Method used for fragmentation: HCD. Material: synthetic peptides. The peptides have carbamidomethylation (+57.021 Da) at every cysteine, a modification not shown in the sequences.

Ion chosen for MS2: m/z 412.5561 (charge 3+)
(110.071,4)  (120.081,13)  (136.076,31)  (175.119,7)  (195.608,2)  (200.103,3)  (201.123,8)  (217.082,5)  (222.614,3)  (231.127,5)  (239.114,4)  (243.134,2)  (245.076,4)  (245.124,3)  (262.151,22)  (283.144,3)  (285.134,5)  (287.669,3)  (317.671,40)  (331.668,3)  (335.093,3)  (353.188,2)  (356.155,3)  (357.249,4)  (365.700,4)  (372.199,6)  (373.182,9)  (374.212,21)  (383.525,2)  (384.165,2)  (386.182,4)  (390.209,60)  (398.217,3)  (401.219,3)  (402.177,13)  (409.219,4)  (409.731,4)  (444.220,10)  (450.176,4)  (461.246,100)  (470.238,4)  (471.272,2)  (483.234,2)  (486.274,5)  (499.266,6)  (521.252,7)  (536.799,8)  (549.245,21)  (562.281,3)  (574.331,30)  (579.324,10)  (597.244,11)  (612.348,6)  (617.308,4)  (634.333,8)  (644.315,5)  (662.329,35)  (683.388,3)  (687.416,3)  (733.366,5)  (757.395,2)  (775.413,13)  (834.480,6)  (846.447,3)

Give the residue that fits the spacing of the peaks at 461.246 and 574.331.
The gap is 113.085, which matches leucine or isoleucine (L/I), residue mass 113.084.

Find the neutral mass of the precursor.
In daltons, 1234.646, from (m/z − 1.00728) × 3.

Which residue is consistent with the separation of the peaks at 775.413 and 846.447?
The gap amounts to 71.034; the matching residue is alanine (A) at residue mass 71.037.

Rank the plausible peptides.
YTHFLLAQSR - confident, 99%

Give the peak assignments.
110.071	Imm-H
120.081	Imm-F
136.076	Imm-Y
175.119	y1
195.608	y3++
200.103	int AQ
222.614	y4-NH3++
231.127	y4++
239.114	int TH
245.124	y2-NH3
262.151	y2
285.134	int HF
287.669	y5++
331.668	b5++
372.199	y3-H2O
373.182	y3-NH3
384.165	b3-H2O
386.182	int THF
390.209	y3
398.217	int HFL
402.177	b3
444.220	y4-NH3
461.246	y4
486.274	y8++
499.266	int THFL
521.252	a4
536.799	y9++
549.245	b4
574.331	y5
634.333	a5
644.315	b5-H2O
662.329	b5
687.416	y6
757.395	b6-H2O
775.413	b6
834.480	y7
846.447	b7

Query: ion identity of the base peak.
m/z 461.246 is assigned as y4, that is, the last 4 residues (AQSR), charge 1+.